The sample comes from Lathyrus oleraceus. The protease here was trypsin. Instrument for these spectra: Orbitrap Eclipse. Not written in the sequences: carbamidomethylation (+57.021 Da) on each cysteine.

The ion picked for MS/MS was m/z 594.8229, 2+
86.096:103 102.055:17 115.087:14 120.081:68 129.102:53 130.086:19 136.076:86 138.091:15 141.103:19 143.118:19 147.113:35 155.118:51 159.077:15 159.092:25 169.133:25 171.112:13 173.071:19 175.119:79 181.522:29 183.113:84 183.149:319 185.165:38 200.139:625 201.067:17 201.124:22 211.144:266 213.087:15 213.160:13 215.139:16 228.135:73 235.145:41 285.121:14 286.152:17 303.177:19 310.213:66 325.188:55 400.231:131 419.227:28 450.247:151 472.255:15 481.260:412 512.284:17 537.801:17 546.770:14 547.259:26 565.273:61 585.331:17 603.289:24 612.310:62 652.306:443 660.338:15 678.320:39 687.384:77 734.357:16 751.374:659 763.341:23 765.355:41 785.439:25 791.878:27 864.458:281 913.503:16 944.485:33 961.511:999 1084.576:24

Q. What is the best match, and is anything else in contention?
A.
1. NLPLVSDFQR, 99%

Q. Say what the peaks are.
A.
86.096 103 imm. L/I
102.055 17 ?
115.087 14 ?
120.081 68 imm. F
129.102 53 ?
130.086 19 ?
136.076 86 ?
138.091 15 ?
141.103 19 ?
143.118 19 ?
147.113 35 ?
155.118 51 ?
159.077 15 ?
159.092 25 ?
169.133 25 ?
171.112 13 ?
173.071 19 ?
175.119 79 y1
181.522 29 ?
183.113 84 ?
183.149 319 int(LP-CO)
185.165 38 int(LV-CO)
200.139 625 a2
201.067 17 ?
201.124 22 ?
211.144 266 int(LP)
213.087 15 ?
213.160 13 int(LV)
215.139 16 ?
228.135 73 b2
235.145 41 ?
285.121 14 ?
286.152 17 y2-NH3
303.177 19 y2
310.213 66 int(PLV)
325.188 55 b3
400.231 131 ?
419.227 28 ?
450.247 151 y3
472.255 15 y8-H2O 2+
481.260 412 y8 2+
512.284 17 ?
537.801 17 y9 2+
546.770 14 ?
547.259 26 y4-H2O
565.273 61 y4
585.331 17 ?
603.289 24 ?
612.310 62 ?
652.306 443 y5
660.338 15 ?
678.320 39 ?
687.384 77 ?
734.357 16 ?
751.374 659 y6
763.341 23 ?
765.355 41 ?
785.439 25 ?
791.878 27 ?
864.458 281 y7
913.503 16 ?
944.485 33 y8-NH3
961.511 999 y8
1084.576 24 ?

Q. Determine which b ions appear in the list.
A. b2 and b3.

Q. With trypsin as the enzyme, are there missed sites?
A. No, none.

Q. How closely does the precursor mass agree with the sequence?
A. m/z (calc) = 594.8222; error = +1.2 ppm.